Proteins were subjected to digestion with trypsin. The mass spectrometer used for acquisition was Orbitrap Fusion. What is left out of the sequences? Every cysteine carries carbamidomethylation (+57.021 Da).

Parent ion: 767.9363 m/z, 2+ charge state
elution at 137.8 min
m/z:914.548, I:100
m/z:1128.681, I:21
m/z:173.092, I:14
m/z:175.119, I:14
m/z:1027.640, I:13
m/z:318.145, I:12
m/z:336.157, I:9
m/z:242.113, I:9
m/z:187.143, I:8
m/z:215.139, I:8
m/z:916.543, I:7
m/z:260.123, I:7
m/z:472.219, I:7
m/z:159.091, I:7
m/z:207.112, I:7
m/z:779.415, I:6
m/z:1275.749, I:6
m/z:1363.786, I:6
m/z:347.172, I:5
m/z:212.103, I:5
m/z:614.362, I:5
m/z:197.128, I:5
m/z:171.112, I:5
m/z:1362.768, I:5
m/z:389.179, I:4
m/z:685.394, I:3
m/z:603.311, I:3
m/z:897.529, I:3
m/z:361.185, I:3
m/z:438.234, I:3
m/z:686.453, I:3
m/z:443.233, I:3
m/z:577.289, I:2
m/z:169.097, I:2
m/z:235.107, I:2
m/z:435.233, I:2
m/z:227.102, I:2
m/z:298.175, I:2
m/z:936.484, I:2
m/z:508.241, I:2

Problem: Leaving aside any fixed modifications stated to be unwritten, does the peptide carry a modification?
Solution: No modifications to list.

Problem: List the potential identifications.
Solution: TASFTLPMITLLAR - 99%

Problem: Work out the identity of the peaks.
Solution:
175.119 → y(1) +R
686.453 → y(6)
914.548 → y(8) +PM
1027.640 → y(9) +L
1128.681 → y(10) +T
1275.749 → y(11) +F
1362.768 → y(12) +S
173.092 → b(2) +TA
260.123 → b(3) +S
508.241 → b(5) +FT
897.529 → y(8)-NH3
242.113 → b(3)-H2O
389.179 → b(4)-H2O
603.311 → b(6)-H2O
187.143 → int. TL-CO
197.128 → int. TL-H2O
207.112 → int. SF-CO
215.139 → int. TL
235.107 → int. SF
318.145 → int. SFT-H2O
336.157 → int. SFT
443.233 → int. TLPM

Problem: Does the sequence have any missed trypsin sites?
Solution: No, none.

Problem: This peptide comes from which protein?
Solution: DEAD-box ATP-dependent RNA helicase RhpA (rhlE, Q5LTH1, Ruegeria pomeroyi), residues 53 to 66.